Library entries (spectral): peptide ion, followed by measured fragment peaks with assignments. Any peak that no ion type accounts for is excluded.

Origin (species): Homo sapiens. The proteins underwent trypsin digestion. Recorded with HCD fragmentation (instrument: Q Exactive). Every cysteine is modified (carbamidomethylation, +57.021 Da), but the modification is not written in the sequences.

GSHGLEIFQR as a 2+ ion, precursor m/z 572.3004
mass 120.081, h 87, label imm(F)
mass 158.093, h 25, label y1-17
mass 175.119, h 92, label y1
mass 264.110, h 28, label b3-18
mass 282.121, h 26, label b3
mass 339.140, h 33, label b4
mass 450.249, h 16, label y3
mass 563.333, h 21, label y4
mass 692.374, h 25, label y5
mass 805.462, h 23, label y6
mass 862.479, h 100, label y7
Certainty: 99%

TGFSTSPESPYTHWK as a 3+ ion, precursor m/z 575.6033
mass 120.081, h 100, label imm(F)
mass 129.102, h 8, label y1-18
mass 130.087, h 4, label y1-17
mass 131.082, h 14, label a2
mass 136.076, h 6, label imm(Y)
mass 147.113, h 6, label y1
mass 157.098, h 5, label SP-28 internal
mass 159.076, h 16, label b2
mass 159.091, h 4, label imm(W)
mass 161.092, h 3, label ST-28 internal
mass 171.077, h 10, label ST-18 internal
mass 177.103, h 8, label GF-28 internal
mass 185.092, h 5, label SP internal
mass 189.087, h 3, label ST internal
mass 199.108, h 6, label PE-28 internal
mass 205.098, h 2, label GF internal
mass 207.113, h 4, label FS-28 internal
mass 227.103, h 11, label PE internal
mass 235.108, h 3, label FS internal
mass 296.125, h 3, label SPE-18 internal
mass 306.145, h 3, label b3
mass 314.135, h 7, label SPE internal
mass 333.193, h 7, label y2
mass 470.250, h 2, label y3
mass 571.300, h 2, label y4
mass 831.416, h 6, label y6
mass 918.448, h 3, label y7
mass 1144.548, h 3, label y9
Certainty: 99%